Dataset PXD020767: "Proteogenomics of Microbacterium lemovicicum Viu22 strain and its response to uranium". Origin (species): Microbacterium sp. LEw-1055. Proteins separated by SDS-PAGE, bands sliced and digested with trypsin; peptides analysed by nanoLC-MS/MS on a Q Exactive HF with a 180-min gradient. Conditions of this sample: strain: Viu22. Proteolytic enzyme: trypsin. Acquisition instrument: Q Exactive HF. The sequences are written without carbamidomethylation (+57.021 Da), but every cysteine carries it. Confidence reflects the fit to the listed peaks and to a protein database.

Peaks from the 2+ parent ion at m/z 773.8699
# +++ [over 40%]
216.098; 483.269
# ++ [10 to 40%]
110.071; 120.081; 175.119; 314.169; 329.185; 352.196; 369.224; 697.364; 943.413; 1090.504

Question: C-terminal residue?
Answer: Arginine [R].

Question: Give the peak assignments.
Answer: 175.119 -> y1, 369.224 -> y3, 483.269 -> y4, 697.364 -> y6, 1090.504 -> y9, 216.098 -> b2, 329.185 -> b3, 352.196 -> y3-NH3, 120.081 -> Imm-F

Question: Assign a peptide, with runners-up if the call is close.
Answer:
1) TNLQFMDVDNPPR, 99%